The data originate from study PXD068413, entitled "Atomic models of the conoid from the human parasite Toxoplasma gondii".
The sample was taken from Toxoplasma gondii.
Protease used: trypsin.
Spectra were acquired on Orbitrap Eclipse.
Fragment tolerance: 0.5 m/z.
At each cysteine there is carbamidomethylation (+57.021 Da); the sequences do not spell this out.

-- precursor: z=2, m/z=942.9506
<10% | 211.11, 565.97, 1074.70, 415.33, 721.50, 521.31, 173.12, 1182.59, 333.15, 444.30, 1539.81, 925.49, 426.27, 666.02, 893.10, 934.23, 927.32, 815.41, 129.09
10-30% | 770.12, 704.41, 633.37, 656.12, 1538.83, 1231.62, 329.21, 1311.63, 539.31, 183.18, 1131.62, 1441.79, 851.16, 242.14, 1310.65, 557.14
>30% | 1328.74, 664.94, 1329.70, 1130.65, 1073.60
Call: ATSSPLPTGPGSQAGNEGEK [99%]
Molecular formula: C77H125N23O32 | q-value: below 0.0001 | Protein's organism: Toxoplasma gondii | Measured neutral mass: 1883.887 Da | Order not shown by the fragments: A1-T2, P10-Q13, G15-E17, G18-K20
Peaks accounted for: y3 (333.15); y6 (633.37); y7 (704.41); y11 (1073.60); y12 (1130.65); y12++ (565.97); y13 (1231.62); y14 (1328.74); y14++ (664.94); y15 (1441.79); y15++ (721.50); y16 (1538.83); y16++ (770.12); b2 (173.12); y1-H2O (129.09); y8-NH3 (815.41); y14-H2O (1310.65); y14-NH3 (1311.63); y14-H2O++ (656.12); b3-H2O (242.14); b4-H2O (329.21); b5-H2O (426.27); b6-H2O (539.31); precursor-H2O++ (934.23); y11 isotope (1074.70); y12 isotope (1131.62); y14 isotope (1329.70); y16 isotope (1539.81)